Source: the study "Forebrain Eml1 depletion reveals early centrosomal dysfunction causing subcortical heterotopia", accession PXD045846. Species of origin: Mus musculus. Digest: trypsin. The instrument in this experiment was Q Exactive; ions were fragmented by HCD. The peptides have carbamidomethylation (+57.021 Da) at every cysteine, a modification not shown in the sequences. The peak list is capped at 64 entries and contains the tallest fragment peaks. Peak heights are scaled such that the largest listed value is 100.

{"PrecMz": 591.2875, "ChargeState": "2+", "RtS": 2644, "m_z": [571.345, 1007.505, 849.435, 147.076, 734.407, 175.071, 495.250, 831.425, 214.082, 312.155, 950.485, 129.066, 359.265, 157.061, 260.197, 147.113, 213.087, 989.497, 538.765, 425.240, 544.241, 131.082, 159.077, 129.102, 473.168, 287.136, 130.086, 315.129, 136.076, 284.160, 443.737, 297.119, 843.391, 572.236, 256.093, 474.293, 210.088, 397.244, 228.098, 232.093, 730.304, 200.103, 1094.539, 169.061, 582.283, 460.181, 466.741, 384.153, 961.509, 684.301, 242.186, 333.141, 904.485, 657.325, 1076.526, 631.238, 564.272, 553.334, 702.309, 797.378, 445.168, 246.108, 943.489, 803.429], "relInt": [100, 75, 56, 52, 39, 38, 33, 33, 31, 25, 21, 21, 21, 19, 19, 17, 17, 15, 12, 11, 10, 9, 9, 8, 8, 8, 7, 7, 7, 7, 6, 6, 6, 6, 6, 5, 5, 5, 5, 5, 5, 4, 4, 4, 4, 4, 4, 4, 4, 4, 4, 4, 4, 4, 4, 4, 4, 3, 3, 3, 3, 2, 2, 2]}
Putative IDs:
1. SSGTS(fo)YPDVLK 90%
Modified residues: formylation on S5
Calculated monoisotopic mass: 1180.5612 Da
Precursor error: -0.6 ppm
Explained intensity: 83%
Bonds covered: 10 of 10
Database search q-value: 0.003
Order not shown by the fragments: none
Ion assignments: 129.10 [y(1)-H2O], 130.09 [y(1)-NH3], 131.08 [int GT-CO], 136.08 [imm(Y)], 147.08 [a(2)], 147.11 [y(1)], 157.06 [b(2)-H2O], 159.08 [int GT], 175.07 [b(2)], 213.09 [int PD], 214.08 [b(3)-H2O], 228.10 [int SGT-H2O], 232.09 [b(3)], 242.19 [y(2)-H2O], 246.11 [int SGT], 260.20 [y(2)], 312.16 [int PDV], 315.13 [b(4)-H2O], 333.14 [b(4)], 359.27 [y(3)], 425.24 [int PDVL], 466.74 [y(8)-H2O++], 474.29 [y(4)], 495.25 [y(9)-H2O++], 538.77 [y(10)-H2O++], 553.33 [y(5)-H2O], 571.35 [y(5)], 582.28 [precursor-H2O++], 734.41 [y(6)], 831.43 [y(7)-H2O], 849.44 [y(7)], 950.49 [y(8)], 989.50 [y(9)-H2O], 1007.51 [y(9)], 1076.53 [y(10)-H2O], 1094.54 [y(10)]